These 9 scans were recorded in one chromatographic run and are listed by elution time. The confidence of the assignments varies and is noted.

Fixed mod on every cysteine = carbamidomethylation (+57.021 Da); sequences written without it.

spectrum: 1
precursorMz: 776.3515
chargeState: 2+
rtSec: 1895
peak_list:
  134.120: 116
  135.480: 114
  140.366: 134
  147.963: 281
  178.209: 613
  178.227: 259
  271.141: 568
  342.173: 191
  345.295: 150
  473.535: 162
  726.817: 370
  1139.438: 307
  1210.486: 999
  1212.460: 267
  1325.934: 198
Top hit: VK[GG]ACTTEEDQEK, probability 0.90
Mods: a diglycine remnant of ubiquitin on K2; Elemental formula: C61H102N18O27S; Backbone bonds with an ion: 3 of 11; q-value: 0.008; Order taken from the database: C4-K12
Fragment matches: 726.817 (y11(2+)), 1139.438 (y9), 1210.486 (y10)

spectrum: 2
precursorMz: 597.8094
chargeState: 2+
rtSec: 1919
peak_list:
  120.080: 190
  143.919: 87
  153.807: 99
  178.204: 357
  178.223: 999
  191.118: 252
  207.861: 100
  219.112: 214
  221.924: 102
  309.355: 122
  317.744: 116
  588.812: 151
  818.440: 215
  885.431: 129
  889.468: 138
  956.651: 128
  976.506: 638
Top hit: FASAAK[GG]EGATK, probability 0.55; FASAAKEGATK[GG], probability 0.35
Positional isomers that this scan does not fully resolve.
Fragment matches for the first candidate: 120.080 (imm F), 191.118 (a2), 219.112 (b2), 588.812 (precursor-H2O(2+)), 818.440 (y7), 889.468 (y8), 976.506 (y9)

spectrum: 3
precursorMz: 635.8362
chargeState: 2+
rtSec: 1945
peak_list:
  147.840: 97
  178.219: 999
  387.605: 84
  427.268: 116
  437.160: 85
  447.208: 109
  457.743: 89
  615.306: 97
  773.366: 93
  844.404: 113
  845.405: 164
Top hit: ALK[GG]ASAPAPGHH, probability 0.90
Mods: a diglycine remnant of ubiquitin on K3; Elemental formula: C55H87N19O16; Backbone bonds with an ion: 4 of 11; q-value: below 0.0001; Order taken from the database: A1-K3, S5-A6, P7-A8, P9-H12
Fragment matches: 427.268 (b3), 447.208 (y4), 615.306 (y6), 773.366 (y8), 844.404 (y9)

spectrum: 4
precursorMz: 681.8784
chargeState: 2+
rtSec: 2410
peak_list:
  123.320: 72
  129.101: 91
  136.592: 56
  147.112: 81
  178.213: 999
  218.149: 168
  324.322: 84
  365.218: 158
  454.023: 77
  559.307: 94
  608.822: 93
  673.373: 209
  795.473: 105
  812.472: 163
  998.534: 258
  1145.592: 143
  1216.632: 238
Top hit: RAAASK[GG]LGEFAK, probability 0.90
Mods: a diglycine remnant of ubiquitin on K6; Elemental formula: C59H99N19O18; Backbone bonds with an ion: 4 of 11; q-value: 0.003; Order taken from the database: R1-L7, G8-E9
Fragment matches: 129.101 (y1-H2O), 147.112 (y1), 218.149 (y2), 365.218 (y3), 559.307 (y10-H2O(2+)), 608.822 (b11(2+)), 673.373 (precursor-NH3(2+)), 812.472 (b7), 998.534 (b9), 1145.592 (b10), 1216.632 (b11)

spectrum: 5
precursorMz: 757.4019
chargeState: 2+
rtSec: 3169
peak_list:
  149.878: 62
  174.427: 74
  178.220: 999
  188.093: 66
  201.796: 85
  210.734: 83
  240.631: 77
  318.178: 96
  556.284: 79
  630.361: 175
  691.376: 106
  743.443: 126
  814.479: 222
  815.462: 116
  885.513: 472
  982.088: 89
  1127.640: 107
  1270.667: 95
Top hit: EADAK[GG]AAIAQLNGK, probability 0.90
Mods: a diglycine remnant of ubiquitin on K5; Elemental formula: C63H108N20O23; Backbone bonds with an ion: 6 of 13; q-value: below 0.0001; Order taken from the database: E1-A4, A9-L11, N12-K14
Fragment matches: 318.178 (y3), 630.361 (y6), 743.443 (y7), 814.479 (y8), 885.513 (y9), 1127.640 (y10)

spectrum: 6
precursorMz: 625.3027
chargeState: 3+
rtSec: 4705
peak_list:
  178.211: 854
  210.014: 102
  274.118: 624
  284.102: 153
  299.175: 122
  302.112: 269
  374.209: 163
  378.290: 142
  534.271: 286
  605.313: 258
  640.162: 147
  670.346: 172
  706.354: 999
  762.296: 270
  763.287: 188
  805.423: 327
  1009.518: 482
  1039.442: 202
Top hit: DWAYSK[GG]GFVTADMIR, probability 0.90
Mods: a diglycine remnant of ubiquitin on K6; Elemental formula: C84H124N22O25S; Backbone bonds with an ion: 6 of 14; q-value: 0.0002; Order taken from the database: D1-W2, A3-K6, G7-F8, D12-R15
Fragment matches: 274.118 (a2), 284.102 (b2-H2O), 302.112 (b2), 534.271 (y4), 605.313 (y5), 706.354 (y6), 805.423 (y7), 1009.518 (y9)

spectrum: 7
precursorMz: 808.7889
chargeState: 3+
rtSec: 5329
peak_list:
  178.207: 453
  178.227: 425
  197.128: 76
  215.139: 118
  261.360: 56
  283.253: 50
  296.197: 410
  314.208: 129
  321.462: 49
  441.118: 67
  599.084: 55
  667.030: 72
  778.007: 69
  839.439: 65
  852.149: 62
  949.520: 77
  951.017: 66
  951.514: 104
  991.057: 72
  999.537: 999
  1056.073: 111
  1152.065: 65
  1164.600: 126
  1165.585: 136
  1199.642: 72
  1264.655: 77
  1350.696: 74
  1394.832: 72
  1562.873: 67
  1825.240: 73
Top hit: LTVLPPELGNLDLTGQKQVFK[GG], probability 0.45; LTVLPPELGNLDLTGQK[GG]QVFK, probability 0.15; something unlisted, probability 0.40
Positional isomers that this scan does not fully resolve.
Fragment matches for the first candidate: 197.128 (b2-H2O), 215.139 (b2), 296.197 (b3-H2O), 314.208 (b3), 951.017 (y16(2+)), 951.514 (y16(2+) iso1), 999.537 (y17(2+)), 1056.073 (y18(2+))

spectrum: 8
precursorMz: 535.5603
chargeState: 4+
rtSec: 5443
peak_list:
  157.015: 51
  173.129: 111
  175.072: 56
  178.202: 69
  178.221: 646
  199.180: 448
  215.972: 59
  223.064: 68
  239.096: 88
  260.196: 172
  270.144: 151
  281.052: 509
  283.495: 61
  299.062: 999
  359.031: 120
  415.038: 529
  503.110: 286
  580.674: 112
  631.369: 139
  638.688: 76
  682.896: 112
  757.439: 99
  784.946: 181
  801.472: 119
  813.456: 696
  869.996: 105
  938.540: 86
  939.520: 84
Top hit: LLSSLGGFK[GG]LAHGLLEELK, probability 0.90
Mods: a diglycine remnant of ubiquitin on K9; Elemental formula: C98H163N25O28; Backbone bonds with an ion: 8 of 18; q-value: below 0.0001; Order taken from the database: L1-S4, G7-F8, K9-A11, G13-L14, L15-E17, L18-K19
Fragment matches: 199.180 (a2), 260.196 (y2), 631.369 (y5), 682.896 (y11(2+)), 757.439 (b8-H2O), 784.946 (y13(2+)), 801.472 (y7), 813.456 (y14(2+)), 869.996 (y15(2+)), 938.540 (y8)

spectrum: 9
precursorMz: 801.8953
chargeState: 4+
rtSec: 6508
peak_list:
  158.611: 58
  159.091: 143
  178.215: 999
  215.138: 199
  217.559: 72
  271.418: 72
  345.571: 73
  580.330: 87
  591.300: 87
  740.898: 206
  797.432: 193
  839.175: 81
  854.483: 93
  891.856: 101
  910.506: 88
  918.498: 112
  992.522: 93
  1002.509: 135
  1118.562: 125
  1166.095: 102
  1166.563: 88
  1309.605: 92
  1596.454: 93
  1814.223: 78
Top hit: EIASTLM[Oxidation]ESEMMEILSVLAK[GG]GDHSPVTR, probability 0.25; EIASTLMESEMM[Oxidation]EILSVLAK[GG]GDHSPVTR, probability 0.20; EIASTLMESEM[Oxidation]MEILSVLAK[GG]GDHSPVTR, probability 0.15; something unlisted, probability 0.40
Positional isomers that this scan does not fully resolve.
Fragment matches for the first candidate: 215.138 (a2), 591.300 (y10(2+)), 740.898 (y13(2+)), 797.432 (y14(2+)), 918.498 (y16(2+))

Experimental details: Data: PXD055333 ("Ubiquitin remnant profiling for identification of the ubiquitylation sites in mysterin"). Sample from Homo sapiens. Sample conditions: strain: HEK293T; material: cells; genotype: mysterin RING finger mutant (H4014N) overexpression; extract: K-ε-GG ubiquitin remnant peptide enrichment. Proteins were digested with trypsin. Mass spectrometer: Orbitrap Fusion Lumos. Fragmentation method: HCD.